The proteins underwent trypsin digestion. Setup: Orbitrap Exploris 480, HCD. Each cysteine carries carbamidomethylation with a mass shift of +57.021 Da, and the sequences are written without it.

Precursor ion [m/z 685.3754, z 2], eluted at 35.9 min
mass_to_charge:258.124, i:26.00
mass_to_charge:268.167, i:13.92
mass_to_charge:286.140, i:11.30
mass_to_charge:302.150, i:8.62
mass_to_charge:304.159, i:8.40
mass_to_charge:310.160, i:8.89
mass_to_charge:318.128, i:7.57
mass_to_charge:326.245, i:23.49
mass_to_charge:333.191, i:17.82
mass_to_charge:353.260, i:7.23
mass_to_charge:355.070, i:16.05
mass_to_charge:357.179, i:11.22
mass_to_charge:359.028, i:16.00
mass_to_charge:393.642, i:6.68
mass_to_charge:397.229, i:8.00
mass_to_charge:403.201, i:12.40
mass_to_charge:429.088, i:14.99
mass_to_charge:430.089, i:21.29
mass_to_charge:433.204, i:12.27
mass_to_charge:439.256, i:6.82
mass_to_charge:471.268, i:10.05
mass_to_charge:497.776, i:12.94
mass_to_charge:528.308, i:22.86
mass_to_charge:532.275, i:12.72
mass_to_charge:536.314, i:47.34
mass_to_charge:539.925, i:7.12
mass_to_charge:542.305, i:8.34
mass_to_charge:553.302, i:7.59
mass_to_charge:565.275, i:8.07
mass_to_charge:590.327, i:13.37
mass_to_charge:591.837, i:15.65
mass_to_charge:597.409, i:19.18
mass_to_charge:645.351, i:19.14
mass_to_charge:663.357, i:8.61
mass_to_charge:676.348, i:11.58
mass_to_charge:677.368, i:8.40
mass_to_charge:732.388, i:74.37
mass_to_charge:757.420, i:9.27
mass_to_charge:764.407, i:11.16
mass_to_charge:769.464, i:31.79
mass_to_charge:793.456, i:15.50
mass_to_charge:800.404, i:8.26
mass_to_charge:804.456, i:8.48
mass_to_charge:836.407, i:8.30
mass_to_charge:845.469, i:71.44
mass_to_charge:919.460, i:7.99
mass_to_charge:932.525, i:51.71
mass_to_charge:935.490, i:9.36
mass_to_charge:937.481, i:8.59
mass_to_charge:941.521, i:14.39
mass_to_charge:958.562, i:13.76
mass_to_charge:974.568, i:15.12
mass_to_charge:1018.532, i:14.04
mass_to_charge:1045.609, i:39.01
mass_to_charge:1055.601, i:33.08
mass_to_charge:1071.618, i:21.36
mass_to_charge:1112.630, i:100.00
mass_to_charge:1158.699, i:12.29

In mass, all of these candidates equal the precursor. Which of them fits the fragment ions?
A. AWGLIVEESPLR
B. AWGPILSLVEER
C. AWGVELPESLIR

Candidate B, AWGPILSLVEER.

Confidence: 0.99
Fragment ions: y2 = 304.159; y3 = 433.204; y4 = 532.275; y5 = 645.351; y6 = 732.388; y7 = 845.469; y8 = 958.562; y9 = 1055.601; y9^2+ = 528.308; y10 = 1112.630; b2 = 258.124; y8-NH3 = 941.521; y8-NH3^2+ = 471.268; int(GPI) = 268.167
Probable second peptide in the scan: ADVAAHITGTVWK (2+), giving b3 = 286.140; y2 = 333.191; b4 = 357.179; b6 = 565.275; y5 = 590.327; y7 = 804.456